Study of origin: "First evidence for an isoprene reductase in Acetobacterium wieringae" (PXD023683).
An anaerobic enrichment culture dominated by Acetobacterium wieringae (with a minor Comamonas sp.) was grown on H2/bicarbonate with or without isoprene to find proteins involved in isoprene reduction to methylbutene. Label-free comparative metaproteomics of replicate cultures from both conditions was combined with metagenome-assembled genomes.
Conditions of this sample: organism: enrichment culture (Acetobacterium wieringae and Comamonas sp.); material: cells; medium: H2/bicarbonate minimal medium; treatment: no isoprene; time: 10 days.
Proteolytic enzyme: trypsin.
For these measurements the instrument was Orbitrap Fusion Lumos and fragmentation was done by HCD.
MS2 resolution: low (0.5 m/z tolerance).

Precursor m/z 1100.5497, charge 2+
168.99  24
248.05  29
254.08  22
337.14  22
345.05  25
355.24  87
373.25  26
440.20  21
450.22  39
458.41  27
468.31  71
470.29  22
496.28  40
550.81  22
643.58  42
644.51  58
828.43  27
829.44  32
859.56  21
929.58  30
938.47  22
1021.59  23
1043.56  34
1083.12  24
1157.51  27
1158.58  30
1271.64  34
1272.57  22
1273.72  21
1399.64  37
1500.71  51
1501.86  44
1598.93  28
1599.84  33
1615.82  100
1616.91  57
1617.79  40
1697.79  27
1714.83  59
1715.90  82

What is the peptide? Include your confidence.
LGTTIVDTQNNNTGQFTFTK, almost certain

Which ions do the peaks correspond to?
- 248.05: y2
- 254.08: b3-H2O
- 355.24: b4-H2O
- 373.25: b4
- 458.41: a5
- 468.31: b5-H2O
- 496.28: y4
- 828.43: y7
- 929.58: y8 or b9
- 1043.56: y9 or b10
- 1157.51: y10 or b11
- 1271.64: y11
- 1272.57: y11 13C
- 1399.64: y12
- 1500.71: y13
- 1501.86: y13 13C
- 1615.82: y14
- 1616.91: y14 13C
- 1697.79: y15-NH3
- 1714.83: y15

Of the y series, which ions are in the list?
y2, y4, y7, y11, y12, y13, y14 and y15.